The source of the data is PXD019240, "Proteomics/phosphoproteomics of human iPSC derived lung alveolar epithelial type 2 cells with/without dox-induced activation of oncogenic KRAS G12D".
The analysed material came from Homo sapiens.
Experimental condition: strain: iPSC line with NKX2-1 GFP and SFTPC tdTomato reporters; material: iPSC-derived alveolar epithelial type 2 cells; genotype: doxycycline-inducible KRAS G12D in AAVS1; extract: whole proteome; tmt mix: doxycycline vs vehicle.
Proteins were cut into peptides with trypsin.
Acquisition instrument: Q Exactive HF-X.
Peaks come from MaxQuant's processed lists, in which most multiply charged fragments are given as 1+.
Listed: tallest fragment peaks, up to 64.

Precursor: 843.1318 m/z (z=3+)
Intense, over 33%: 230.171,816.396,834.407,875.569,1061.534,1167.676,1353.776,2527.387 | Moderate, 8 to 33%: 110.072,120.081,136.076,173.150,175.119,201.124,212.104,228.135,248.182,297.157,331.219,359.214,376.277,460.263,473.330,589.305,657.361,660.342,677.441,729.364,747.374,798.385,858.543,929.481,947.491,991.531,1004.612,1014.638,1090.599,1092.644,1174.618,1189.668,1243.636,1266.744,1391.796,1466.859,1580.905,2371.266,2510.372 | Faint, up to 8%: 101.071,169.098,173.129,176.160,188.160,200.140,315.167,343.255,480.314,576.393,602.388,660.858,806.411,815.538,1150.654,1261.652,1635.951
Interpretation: (tmt)-ETEASSINLSVYEPFK(tmt)VR
Reliability: 99%
Precursor mass error: +0.0 ppm; Share of listed intensity explained: 76%; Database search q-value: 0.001; Source protein: Zinc finger protein 532 (ZNF532, Q9HCE3); Location: 204-221; Species: Homo sapiens; Measured neutral mass: 2526.374 Da; Order taken from the database: P14-V17
Peak assignments: 175.119: y1, 875.569: y5, 1004.612: y6, 1167.676: y7, 1266.744: y8, 1353.776: y9, 1466.859: y10, 1580.905: y11, 359.214: b1, 460.263: b2, 589.305: b3, 660.342: b4, 747.374: b5, 834.407: b6, 947.491: b7, 1061.534: b8, 1174.618: b9, 1261.652: b10, 858.543: y5-NH3, 1150.654: y7-NH3, 729.364: b5-H2O, 816.396: b6-H2O, 929.481: b7-H2O, 1243.636: b10-H2O, 331.219: a1, 806.411: a6, 2527.387: p, 173.129: internal SI-CO, 200.140: internal IN-CO, 201.124: internal SI, 228.135: internal IN, 297.157: internal SIN-H2O, 315.167: internal SIN, 602.388: internal PFK(tmt), 120.081: immonium F, 136.076: immonium Y, 230.171: cleaved tag